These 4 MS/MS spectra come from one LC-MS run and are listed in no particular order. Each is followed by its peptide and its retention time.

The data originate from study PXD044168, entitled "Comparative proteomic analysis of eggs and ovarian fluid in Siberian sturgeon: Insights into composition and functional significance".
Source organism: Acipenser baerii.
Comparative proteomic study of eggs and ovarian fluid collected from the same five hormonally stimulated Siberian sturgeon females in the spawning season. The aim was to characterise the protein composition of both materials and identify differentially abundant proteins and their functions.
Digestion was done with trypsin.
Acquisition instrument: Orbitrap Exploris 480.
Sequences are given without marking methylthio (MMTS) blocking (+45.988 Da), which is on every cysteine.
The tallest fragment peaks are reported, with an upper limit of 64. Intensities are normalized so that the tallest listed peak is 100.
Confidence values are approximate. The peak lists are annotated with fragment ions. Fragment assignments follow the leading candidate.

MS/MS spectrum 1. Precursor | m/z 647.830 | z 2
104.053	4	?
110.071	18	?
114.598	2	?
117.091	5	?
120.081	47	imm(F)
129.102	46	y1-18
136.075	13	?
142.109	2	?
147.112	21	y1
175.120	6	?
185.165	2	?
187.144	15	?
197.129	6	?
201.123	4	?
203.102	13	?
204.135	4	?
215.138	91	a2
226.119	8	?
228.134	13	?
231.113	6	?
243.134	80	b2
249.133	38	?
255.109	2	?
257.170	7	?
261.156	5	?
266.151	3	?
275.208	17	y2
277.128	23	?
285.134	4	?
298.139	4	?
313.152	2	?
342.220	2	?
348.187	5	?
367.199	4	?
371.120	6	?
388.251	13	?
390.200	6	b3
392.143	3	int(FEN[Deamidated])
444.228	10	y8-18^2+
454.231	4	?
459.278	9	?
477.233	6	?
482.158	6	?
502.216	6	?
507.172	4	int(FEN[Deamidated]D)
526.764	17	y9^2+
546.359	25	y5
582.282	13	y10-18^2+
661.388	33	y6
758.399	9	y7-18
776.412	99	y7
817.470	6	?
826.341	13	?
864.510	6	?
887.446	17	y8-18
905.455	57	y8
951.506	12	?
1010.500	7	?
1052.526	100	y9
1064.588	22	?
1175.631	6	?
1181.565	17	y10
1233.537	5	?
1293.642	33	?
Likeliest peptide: LEFEN[Deamidated]DSALKK (prob. 0.99)
Elution time: 30.3 minutes

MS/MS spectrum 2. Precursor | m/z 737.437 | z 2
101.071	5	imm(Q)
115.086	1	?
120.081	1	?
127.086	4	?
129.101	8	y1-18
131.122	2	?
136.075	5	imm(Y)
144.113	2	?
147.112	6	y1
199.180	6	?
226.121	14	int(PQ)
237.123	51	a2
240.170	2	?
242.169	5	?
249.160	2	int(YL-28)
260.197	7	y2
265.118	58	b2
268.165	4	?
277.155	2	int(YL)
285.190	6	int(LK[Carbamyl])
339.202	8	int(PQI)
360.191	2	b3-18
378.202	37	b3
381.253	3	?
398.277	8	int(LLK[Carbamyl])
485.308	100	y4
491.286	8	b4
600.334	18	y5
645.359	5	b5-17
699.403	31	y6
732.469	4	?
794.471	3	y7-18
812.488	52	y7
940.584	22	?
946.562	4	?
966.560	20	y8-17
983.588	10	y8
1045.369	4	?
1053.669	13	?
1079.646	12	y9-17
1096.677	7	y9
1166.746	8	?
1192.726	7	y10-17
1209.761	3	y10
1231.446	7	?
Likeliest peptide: TYLLK[Carbamyl]IVDPQIK (prob. 0.90)
Elution time: 70.2 minutes

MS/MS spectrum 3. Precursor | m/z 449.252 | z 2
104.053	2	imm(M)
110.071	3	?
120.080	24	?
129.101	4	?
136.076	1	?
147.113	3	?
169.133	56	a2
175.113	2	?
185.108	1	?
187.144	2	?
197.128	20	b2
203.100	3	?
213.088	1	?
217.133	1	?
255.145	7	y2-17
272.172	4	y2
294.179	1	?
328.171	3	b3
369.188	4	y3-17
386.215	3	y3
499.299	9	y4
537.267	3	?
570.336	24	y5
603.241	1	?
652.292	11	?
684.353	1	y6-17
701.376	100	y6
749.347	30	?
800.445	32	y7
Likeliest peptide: PVMAINPR (prob. 0.99)
Elution time: 28.8 minutes

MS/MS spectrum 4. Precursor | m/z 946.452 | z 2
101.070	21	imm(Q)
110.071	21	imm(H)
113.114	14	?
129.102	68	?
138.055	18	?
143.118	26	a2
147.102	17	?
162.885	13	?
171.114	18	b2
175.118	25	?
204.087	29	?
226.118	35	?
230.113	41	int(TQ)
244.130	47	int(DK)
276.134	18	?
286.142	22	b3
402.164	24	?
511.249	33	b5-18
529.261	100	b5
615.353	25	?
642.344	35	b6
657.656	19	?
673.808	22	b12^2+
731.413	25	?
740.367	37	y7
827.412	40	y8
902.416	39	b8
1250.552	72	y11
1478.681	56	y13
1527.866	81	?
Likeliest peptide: VADKDIEMYSHGQATQV (prob. 0.90)
Elution time: 28.6 minutes